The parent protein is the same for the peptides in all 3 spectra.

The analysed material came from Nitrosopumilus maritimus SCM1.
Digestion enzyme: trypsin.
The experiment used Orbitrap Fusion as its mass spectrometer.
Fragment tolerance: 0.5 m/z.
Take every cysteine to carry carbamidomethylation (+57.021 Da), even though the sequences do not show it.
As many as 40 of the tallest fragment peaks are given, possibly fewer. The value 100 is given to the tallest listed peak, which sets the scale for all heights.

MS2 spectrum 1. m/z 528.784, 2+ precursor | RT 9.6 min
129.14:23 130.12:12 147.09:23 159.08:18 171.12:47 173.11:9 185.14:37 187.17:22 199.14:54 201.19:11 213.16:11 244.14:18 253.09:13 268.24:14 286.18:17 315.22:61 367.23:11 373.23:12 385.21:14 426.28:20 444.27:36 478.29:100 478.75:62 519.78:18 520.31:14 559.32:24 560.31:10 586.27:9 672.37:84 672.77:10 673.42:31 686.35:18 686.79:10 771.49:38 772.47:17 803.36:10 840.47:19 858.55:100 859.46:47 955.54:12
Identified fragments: 129.14 -> y1-18; 147.09 -> y1; 171.12 -> a2; 199.14 -> b2; 201.19 -> y2-17; 268.24 -> b3-18; 286.18 -> b3; 315.22 -> y3; 367.23 -> b4-18; 385.21 -> b4; 426.28 -> y4-18; 444.27 -> y4; 478.29 -> y9^2; 519.78 -> precursor-18^2; 559.32 -> y5; 560.31 -> y5 isotope; 672.37 -> y6; 771.49 -> y7; 772.47 -> y7 isotope; 840.47 -> y8-18; 858.55 -> y8; 859.46 -> y8 isotope; 955.54 -> y9
Candidate: TPSVIDEPAK
Confidence: high
Other possibilities: -

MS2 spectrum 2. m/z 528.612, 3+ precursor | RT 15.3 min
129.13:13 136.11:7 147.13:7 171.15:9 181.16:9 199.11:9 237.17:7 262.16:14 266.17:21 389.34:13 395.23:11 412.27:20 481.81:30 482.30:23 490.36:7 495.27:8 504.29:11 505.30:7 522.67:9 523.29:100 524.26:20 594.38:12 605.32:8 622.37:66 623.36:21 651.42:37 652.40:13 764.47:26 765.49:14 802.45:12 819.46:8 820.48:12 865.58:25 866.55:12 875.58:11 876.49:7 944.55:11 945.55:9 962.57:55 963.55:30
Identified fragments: 129.13 -> y1-18; 147.13 -> y1; 262.16 -> b4^2; 266.17 -> b2; 389.34 -> y3; 395.23 -> b3; 481.81 -> y8^2; 495.27 -> a4; 504.29 -> y4; 523.29 -> b4; 524.26 -> b4 isotope; 594.38 -> a5; 605.32 -> b5-17; 622.37 -> b5; 623.36 -> b5 isotope; 651.42 -> y5; 652.40 -> y5 isotope; 764.47 -> y6; 765.49 -> y6 isotope; 802.45 -> b7-18; 820.48 -> b7; 865.58 -> y7; 866.55 -> y7 isotope; 944.55 -> y8-18; 962.57 -> y8; 963.55 -> y8 isotope
Candidate: HQEQVPTLFDNKK
Confidence: high
Other possibilities: -

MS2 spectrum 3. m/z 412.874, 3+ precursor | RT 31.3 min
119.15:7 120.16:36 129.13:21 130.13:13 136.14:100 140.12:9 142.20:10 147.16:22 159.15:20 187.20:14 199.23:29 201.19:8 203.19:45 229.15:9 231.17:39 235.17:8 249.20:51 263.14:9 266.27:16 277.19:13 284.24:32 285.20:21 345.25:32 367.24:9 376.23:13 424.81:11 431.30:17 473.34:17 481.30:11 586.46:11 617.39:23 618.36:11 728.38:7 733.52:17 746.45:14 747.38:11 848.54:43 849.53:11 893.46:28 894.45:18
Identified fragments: 120.16 -> immonium F; 129.13 -> y1-18; 147.16 -> y1; 159.15 -> immonium W; 187.20 -> a2; 266.27 -> y2-18; 284.24 -> y2; 431.30 -> y3; 473.34 -> b4-18; 617.39 -> y4; 618.36 -> y4 isotope; 728.38 -> y5-18; 746.45 -> y5; 893.46 -> y6; 894.45 -> y6 isotope
Candidate: LTEFEWFHK
Confidence: high
Other possibilities: -

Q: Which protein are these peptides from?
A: A-type ATP synthase subunit I (Nmar_1693, A9A2R2).

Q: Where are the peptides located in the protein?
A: LTEFEWFHK (25-33), TPSVIDEPAK (105-114), HQEQVPTLFDNKK (322-334).

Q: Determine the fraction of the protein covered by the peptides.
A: The coverage comes to 32 of 699 residues, or 5%.